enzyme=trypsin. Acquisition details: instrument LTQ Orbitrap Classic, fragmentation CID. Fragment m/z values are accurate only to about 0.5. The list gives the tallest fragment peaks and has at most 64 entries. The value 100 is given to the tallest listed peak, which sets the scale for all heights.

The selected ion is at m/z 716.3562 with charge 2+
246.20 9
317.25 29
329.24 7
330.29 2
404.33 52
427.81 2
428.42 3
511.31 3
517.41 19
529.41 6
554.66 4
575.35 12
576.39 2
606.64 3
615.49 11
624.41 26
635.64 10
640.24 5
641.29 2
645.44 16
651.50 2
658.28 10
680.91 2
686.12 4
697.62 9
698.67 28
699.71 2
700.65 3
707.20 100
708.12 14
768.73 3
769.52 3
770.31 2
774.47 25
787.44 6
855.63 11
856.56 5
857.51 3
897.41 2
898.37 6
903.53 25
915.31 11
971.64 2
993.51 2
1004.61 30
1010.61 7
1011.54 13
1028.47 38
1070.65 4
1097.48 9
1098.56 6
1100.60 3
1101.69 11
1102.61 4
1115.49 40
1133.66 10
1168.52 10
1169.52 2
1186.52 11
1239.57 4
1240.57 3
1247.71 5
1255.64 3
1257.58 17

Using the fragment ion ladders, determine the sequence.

From precursor m/z 716.3562 and charge 2+, the neutral mass comes to 1430.698 Da.

y-ion series, C-terminus onward, starting at 19.018 (water plus a proton):
y2 246.20: +227.18 = a gap that could be A + R, or K/Q + V, or L/I + N
y3 317.25: +71.05 = A
y4 404.33: +87.08 = S
y5 517.41: +113.08 = L/I
y6 645.44: +128.03 = K/Q
y7 774.47: +129.03 = E
y8 903.53: +129.06 = E
y9 1004.61: +101.08 = T
y10 1133.66: +129.05 = E
y11 1247.71: +114.05 = N
Final y -> MH+: 184.00 = a gap that could be A + L/I, or P + S

Take a proton (1.007) as the start and read the b series from the N-terminus:
b? 428.42: +427.41 = residues left unassigned
b? 529.41: +100.99 = T
b? 658.28: +128.87 = E
b? 787.44: +129.16 = E
b? 915.31: +127.87 = K/Q
b? 1028.47: +113.16 = L/I
b? 1115.49: +87.02 = S
b? 1186.52: +71.03 = A
b? 1257.58: +71.06 = A
Remainder from the last b ion to MH+ minus water: 156.11 = R

From these steps alone: [gap 184.00]NETEE(K/Q)LSAAR. L is written for L/I.

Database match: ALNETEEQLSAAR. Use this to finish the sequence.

184.00: AL, 184.121 by calculation
Its calculated mass is 1430.700 Da, and the precursor gives 1430.698.

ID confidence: almost certain, 99%
What each peak is: [(246.20, "y2"), (317.25, "y3"), (404.33, "y4"), (517.41, "y5"), (645.44, "y6"), (774.47, "y7"), (903.53, "y8"), (1004.61, "y9"), (1133.66, "y10"), (1247.71, "y11"), (624.41, "y11 2+"), (680.91, "y12 2+"), (428.42, "b4"), (529.41, "b5"), (658.28, "b6"), (787.44, "b7"), (915.31, "b8"), (1028.47, "b9"), (1115.49, "b10"), (1186.52, "b11"), (1257.58, "b12"), (615.49, "y11-H2O 2+"), (511.31, "b5-H2O"), (640.24, "b6-H2O"), (769.52, "b7-H2O"), (897.41, "b8-H2O"), (898.37, "b8-NH3"), (1010.61, "b9-H2O"), (1011.54, "b9-NH3"), (1097.48, "b10-H2O"), (1168.52, "b11-H2O"), (1239.57, "b12-H2O"), (707.20, "precursor-H2O 2+")]